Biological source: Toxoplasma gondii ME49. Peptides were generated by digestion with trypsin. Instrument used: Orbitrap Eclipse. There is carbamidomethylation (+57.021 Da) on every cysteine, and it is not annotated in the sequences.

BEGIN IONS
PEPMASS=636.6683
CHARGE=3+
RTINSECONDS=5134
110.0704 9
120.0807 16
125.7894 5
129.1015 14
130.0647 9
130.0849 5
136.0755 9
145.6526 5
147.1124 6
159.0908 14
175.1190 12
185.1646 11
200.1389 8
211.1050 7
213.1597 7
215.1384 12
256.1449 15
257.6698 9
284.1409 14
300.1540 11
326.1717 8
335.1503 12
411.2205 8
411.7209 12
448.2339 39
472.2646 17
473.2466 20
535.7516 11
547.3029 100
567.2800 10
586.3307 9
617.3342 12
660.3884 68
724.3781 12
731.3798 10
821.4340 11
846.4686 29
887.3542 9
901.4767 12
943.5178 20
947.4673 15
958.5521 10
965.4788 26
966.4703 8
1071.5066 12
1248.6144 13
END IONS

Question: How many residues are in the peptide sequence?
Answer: Residues: 16.

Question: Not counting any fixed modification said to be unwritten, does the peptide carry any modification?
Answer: Yes, oxidation on M5.

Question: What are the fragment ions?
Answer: y1 at 175.1190 | y2 at 335.1503 | y3 at 448.2339 | y4 at 547.3029 | y5 at 660.3884 | y6 at 846.4686 | y7 at 943.5178 | y7^2+ at 472.2646 | b5 at 617.3342 | b7^2+ at 411.2205 | b9 at 965.4788 | b11 at 1248.6144 | b9-64 at 901.4767 | b9-18 at 947.4673 | internal IV-28 at 185.1646 | internal IV at 213.1597 | internal PW-28 at 256.1449 | internal PW at 284.1409 | immonium F at 120.0807 | immonium W at 159.0908

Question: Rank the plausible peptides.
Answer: LKEVM[+15.9949]FGGSPWIVLCR, very strong